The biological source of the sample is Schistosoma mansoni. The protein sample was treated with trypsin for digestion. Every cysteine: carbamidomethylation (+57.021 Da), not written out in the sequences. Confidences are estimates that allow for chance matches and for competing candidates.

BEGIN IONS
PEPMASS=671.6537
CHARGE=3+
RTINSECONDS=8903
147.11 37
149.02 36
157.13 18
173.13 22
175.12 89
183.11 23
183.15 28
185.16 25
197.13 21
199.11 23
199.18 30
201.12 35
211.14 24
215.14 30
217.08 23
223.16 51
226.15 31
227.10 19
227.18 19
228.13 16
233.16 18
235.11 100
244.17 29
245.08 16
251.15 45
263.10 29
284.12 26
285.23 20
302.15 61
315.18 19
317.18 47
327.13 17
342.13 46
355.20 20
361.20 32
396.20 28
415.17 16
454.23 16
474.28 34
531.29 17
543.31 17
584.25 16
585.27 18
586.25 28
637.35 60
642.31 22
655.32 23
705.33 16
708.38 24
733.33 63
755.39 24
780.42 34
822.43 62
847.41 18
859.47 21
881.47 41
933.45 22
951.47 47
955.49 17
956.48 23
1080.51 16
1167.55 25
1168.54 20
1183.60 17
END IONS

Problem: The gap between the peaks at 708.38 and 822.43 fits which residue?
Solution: The residue mass of asparagine (N) is 114.04, which matches the gap of 114.05.

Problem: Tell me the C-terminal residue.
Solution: R (arginine).

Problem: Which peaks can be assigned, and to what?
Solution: y1 (175.12), b6 (733.33), y6 (822.43), y4 (637.35), a2 (223.16), y7 (951.47), b2 (251.15), y3 (474.28), y2 (361.20), b5 (586.25), b3-H2O (396.20), y9 (1167.55), y5 (708.38), b8 (933.45), y8 (1080.51), a6 (705.33)

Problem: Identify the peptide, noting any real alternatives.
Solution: HIYN(+0.98)GFLSEENAYLWR
Estimated probability: 90%

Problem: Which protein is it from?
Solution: Phosphate carrier protein, mitochondrial (G4V6T6), residues 96 to 111.

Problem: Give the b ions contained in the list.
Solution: b2, b5, b6 and b8.